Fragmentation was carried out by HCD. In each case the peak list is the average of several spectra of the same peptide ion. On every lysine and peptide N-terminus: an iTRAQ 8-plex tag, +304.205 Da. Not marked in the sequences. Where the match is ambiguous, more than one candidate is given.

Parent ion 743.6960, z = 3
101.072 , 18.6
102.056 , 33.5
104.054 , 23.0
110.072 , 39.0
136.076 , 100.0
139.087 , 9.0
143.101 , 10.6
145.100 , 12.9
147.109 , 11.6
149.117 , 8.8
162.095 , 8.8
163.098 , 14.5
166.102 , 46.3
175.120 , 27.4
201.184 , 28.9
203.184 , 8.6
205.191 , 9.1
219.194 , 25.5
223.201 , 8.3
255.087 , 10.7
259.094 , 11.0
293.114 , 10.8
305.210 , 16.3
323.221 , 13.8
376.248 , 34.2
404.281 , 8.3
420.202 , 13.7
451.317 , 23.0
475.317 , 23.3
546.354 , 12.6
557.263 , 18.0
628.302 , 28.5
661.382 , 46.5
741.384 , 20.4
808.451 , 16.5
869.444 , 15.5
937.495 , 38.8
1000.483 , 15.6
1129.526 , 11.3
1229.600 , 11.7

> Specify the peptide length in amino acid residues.
Peptide length = 16 residues.

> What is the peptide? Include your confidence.
AVADFEYEMQLAHMNR (confident, 99%)

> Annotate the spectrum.
101.072 [Q immonium]; 102.056 [E immonium]; 104.054 [M immonium]; 110.072 [H immonium]; 136.076 [Y immonium]; 175.120 [y1]; 293.114 [internal EY]; 305.210 [tag ion]; 376.248 [b1]; 420.202 [y3]; 475.317 [b2]; 546.354 [b3]; 557.263 [y4]; 628.302 [y5]; 661.382 [b4]; 741.384 [y6]; 808.451 [b5]; 869.444 [y7]; 937.495 [b6]; 1000.483 [y8]; 1129.526 [y9]; 1229.600 [b8]

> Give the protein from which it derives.
Phosphopantetheine adenylyltransferase (coaD, P0A6I6), residues 92 to 107.

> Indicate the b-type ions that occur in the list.
b1, b2, b3, b4, b5, b6 and b8.

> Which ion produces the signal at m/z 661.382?
You are looking at b4 at m/z 661.382, which corresponds to the first 4 residues (AVAD), charge 1+.

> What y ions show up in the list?
y1, y3, y4, y5, y6, y7, y8 and y9.